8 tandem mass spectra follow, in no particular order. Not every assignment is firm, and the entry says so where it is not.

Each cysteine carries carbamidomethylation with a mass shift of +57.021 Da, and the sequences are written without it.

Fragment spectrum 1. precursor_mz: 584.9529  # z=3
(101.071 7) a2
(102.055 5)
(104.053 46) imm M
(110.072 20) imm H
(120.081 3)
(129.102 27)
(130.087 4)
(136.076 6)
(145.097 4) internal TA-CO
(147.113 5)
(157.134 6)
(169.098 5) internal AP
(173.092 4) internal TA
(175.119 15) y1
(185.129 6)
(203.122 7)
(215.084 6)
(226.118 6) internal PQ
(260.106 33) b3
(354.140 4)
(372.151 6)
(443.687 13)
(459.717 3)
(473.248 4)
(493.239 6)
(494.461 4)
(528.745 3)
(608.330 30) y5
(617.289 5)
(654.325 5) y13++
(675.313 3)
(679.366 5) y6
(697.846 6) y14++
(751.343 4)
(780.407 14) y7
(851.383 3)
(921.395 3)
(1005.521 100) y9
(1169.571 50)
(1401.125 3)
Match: GAMVSGSSAPQTAPAHQR [90%]

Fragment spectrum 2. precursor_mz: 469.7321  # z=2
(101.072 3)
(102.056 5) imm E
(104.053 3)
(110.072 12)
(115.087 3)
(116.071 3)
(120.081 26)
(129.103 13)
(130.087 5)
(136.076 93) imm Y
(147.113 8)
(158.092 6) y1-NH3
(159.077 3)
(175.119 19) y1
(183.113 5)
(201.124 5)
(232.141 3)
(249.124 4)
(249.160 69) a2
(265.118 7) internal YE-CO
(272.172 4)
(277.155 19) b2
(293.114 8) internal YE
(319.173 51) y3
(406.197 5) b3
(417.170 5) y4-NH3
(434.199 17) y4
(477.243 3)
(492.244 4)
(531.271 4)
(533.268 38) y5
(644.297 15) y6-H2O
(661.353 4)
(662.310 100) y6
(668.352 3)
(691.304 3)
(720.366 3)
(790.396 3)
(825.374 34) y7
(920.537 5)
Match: LYEVDGSR [99%]

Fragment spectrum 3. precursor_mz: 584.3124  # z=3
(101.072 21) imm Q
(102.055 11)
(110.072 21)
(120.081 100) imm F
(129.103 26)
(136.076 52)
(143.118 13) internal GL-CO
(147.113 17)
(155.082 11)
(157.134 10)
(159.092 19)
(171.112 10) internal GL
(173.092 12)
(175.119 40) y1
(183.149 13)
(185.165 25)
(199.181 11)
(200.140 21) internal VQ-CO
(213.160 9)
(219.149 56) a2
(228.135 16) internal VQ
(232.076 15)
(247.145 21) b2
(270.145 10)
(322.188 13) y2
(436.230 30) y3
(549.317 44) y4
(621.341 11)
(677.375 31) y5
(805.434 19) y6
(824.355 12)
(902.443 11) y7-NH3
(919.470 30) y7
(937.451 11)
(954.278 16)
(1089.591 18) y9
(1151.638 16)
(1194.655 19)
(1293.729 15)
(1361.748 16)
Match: FVTSVQGLNQQLNFR [99%]

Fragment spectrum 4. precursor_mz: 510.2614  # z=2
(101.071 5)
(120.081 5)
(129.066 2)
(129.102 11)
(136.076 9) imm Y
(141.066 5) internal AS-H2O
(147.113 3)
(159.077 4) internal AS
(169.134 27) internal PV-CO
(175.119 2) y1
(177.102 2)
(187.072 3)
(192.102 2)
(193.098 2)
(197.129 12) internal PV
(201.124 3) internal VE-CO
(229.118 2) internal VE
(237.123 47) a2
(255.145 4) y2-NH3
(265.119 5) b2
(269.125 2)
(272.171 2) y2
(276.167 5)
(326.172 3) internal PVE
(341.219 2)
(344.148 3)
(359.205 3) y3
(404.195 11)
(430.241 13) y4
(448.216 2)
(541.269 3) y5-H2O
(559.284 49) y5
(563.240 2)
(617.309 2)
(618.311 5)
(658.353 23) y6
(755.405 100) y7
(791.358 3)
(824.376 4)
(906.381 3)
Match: TYPVEASPR [99%]

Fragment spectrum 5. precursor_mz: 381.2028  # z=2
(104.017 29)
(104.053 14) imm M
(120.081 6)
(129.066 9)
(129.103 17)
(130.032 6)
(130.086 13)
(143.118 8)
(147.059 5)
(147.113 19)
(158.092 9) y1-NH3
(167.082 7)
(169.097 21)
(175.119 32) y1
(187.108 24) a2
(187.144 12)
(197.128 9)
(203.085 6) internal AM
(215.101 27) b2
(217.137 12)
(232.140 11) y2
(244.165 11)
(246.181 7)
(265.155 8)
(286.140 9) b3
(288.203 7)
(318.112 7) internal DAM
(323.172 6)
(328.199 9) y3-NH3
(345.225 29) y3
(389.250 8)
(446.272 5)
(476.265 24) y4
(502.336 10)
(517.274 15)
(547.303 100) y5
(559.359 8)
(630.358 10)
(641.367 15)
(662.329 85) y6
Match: VDAMLGR [99%]

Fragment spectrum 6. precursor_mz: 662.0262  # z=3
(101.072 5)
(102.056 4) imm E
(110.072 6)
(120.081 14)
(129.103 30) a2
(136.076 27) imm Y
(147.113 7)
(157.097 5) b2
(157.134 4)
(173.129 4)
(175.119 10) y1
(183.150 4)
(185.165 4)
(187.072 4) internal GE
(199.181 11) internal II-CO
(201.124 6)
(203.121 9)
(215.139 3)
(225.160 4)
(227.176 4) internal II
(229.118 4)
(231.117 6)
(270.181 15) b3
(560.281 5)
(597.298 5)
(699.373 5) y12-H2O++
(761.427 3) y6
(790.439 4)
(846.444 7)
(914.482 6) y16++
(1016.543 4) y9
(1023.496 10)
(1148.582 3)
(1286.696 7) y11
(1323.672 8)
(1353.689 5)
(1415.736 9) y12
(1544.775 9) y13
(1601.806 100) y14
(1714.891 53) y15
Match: GVIIGEENRPGTPIYNVR [99%]

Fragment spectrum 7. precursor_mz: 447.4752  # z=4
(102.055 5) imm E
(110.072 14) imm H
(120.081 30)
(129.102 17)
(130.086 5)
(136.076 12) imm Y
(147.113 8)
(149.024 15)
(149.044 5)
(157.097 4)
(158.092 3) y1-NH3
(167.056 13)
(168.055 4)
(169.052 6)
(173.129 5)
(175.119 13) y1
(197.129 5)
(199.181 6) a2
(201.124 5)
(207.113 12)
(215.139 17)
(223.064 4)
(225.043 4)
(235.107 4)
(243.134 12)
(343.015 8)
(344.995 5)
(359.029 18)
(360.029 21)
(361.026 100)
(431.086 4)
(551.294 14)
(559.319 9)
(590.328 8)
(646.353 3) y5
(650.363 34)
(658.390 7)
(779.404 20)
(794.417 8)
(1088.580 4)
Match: IIEPLCDYHKDEVR [60%]

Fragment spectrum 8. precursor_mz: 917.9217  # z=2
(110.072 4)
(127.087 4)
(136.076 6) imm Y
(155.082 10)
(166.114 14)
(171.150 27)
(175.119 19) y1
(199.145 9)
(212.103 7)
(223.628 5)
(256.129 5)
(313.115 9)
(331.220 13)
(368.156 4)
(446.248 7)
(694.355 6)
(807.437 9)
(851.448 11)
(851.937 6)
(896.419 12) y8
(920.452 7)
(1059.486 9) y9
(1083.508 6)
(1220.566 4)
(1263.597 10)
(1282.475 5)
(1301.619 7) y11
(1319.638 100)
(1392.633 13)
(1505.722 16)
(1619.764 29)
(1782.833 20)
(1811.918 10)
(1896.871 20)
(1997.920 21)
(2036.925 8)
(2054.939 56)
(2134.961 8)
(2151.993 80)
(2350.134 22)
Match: SVTMDELYGSYNQATR [90%]

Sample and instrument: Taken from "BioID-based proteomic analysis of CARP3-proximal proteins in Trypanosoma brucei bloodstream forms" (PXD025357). organism=Trypanosoma brucei. Digestion protease: trypsin. The peptides were measured on Q Exactive. Charge deconvolution was applied to those fragments whose charge was readable.